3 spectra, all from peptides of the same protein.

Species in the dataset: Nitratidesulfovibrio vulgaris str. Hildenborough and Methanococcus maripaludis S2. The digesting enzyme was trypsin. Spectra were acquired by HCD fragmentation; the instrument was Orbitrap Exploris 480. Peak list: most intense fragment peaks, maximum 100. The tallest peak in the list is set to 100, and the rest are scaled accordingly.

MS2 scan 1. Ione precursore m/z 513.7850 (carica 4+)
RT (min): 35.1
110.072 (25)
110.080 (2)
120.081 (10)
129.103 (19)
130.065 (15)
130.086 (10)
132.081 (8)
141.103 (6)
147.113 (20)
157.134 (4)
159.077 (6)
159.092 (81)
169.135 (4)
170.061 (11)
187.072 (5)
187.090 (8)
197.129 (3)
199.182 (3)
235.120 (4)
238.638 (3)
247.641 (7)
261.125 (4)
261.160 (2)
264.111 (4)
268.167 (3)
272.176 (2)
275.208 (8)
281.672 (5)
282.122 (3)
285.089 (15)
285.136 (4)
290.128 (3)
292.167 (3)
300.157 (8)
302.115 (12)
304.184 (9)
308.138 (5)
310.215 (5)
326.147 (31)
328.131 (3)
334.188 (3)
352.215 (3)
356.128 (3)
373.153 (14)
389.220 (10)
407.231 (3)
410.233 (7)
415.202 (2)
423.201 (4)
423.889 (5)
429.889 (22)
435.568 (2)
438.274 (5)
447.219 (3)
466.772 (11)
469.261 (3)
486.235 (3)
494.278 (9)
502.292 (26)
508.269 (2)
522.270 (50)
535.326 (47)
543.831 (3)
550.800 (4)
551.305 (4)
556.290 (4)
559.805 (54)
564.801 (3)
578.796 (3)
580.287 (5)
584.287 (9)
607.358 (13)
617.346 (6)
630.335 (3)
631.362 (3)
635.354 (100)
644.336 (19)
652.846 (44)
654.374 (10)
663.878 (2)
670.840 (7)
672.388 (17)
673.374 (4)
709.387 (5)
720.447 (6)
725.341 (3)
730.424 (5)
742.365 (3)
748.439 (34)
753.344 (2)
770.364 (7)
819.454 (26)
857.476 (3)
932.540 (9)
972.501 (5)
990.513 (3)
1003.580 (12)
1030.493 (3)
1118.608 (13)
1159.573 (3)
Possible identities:
#1 STHPVLIWDALFHPYKK | confident
Peak identities: {"y1": 147.11, "y2": 275.21, "y3": 438.27, "y4": 535.33, "y4²⁺": 268.17, "y5": 672.39, "y6": 819.45, "y6²⁺": 410.23, "y7": 932.54, "y7²⁺": 466.77, "y8": 1003.58, "y8²⁺": 502.29, "y9": 1118.61, "y9²⁺": 559.81, "y10²⁺": 652.85, "y10³⁺": 435.57, "y11²⁺": 709.39, "b3": 326.15, "b4": 423.20, "b5": 522.27, "b6": 635.35, "b7": 748.44, "y1-H2O": 129.10, "y1-NH3": 130.09, "y9-H2O²⁺": 550.80, "y10-NH3²⁺": 644.34, "b3-H2O": 308.14, "b7-H2O": 730.42, "a5": 494.28, "a6": 607.36, "a7": 720.45, "internal DA-CO": 159.08, "internal PV-CO": 169.14, "internal DA": 187.07, "internal PV": 197.13, "internal HP": 235.12, "internal PY": 261.13, "internal LF": 261.16, "internal FH": 285.14, "internal YK": 292.17, "internal DAL": 300.16, "internal WD": 302.12, "internal PVL": 310.22, "internal HPV": 334.19, "internal WDA": 373.15, "internal PYK": 389.22, "internal IWD": 415.20, "internal ALFH": 469.26, "internal IWDA": 486.24, "immonium H": 110.07, "immonium F": 120.08, "immonium W": 159.09, "y9-H2O²⁺ iso1": 551.31}

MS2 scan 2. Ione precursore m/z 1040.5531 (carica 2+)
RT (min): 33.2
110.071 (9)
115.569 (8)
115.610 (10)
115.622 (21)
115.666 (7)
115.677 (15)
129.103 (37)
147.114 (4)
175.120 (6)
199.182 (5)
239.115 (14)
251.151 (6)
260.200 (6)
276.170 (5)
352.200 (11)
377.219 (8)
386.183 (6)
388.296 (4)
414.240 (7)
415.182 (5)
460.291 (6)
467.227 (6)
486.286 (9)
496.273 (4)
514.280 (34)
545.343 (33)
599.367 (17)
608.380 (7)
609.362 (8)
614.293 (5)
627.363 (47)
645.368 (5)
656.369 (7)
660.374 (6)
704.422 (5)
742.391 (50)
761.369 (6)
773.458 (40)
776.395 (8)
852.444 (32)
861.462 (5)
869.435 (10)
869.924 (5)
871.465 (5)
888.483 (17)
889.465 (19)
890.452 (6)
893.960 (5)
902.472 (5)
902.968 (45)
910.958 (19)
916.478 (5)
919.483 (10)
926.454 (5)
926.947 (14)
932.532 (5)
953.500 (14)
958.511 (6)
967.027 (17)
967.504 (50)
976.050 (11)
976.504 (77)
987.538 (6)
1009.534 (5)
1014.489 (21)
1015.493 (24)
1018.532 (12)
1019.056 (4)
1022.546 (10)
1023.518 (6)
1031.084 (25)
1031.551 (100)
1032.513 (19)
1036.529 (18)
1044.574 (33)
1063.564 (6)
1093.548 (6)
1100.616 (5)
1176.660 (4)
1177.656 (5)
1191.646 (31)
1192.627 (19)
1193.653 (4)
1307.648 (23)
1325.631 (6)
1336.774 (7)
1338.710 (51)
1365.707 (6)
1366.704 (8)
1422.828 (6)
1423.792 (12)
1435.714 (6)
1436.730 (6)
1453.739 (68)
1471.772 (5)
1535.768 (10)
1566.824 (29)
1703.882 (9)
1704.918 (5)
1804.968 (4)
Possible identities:
#1 KFTHIDFFGVDLDREIK | confident
Peak identities: {"y1": 147.11, "y2": 260.20, "y4": 545.34, "y5": 660.37, "y6": 773.46, "y7": 888.48, "y9": 1044.57, "y10": 1191.65, "y11": 1338.71, "y12": 1453.74, "y13": 1566.82, "y14": 1703.88, "y14²⁺": 852.44, "y15²⁺": 902.97, "y16²⁺": 976.50, "b2": 276.17, "b3": 377.22, "b4": 514.28, "b5": 627.36, "b6": 742.39, "b7": 889.47, "b8": 1036.53, "b9": 1093.55, "b10": 1192.63, "b11": 1307.65, "b13": 1535.77, "b15²⁺": 910.96, "b16²⁺": 967.50, "y1-H2O": 129.10, "y7-NH3": 871.47, "y12-H2O": 1435.71, "y15-H2O²⁺": 893.96, "b4-H2O": 496.27, "a4": 486.29, "a5": 599.37, "a7": 861.46, "precursor-H2O²⁺": 1031.55, "internal TH": 239.12, "internal HI": 251.15, "internal THI": 352.20, "internal FTH": 386.18, "internal THID": 467.23, "immonium H": 110.07, "y12-H2O iso1": 1436.73}

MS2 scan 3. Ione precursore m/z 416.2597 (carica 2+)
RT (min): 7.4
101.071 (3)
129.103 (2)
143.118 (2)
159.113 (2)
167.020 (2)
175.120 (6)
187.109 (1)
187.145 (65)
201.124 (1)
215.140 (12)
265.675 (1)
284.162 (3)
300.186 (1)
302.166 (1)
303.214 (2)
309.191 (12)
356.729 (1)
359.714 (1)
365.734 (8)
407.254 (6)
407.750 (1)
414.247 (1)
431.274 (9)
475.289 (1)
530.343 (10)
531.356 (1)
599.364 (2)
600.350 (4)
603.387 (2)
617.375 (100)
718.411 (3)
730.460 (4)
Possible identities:
#1 TLSVQKR | confident
Peak identities: {"y1": 175.12, "y2": 303.21, "y3": 431.27, "y4": 530.34, "y4²⁺": 265.68, "y5": 617.38, "y5²⁺": 309.19, "y6": 730.46, "y6²⁺": 365.73, "b2": 215.14, "y3-NH3": 414.25, "y5-H2O": 599.36, "y5-NH3": 600.35, "y5-H2O²⁺": 300.19, "y6-H2O²⁺": 356.73, "b3-H2O": 284.16, "a2": 187.15, "precursor-H2O²⁺": 407.25, "internal SV-CO": 159.11, "internal SV": 187.11, "internal LS": 201.12, "immonium Q": 101.07}

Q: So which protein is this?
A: Large ribosomal subunit protein bL25 (rplY, Q72BR0, Nitratidesulfovibrio vulgaris).

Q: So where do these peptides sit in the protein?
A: TLSVQKR (6-12), STHPVLIWDALFHPYKK (74-90), KFTHIDFFGVDLDREIK (91-107).

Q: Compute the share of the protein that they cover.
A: Coverage = 41/190 residues = 22%.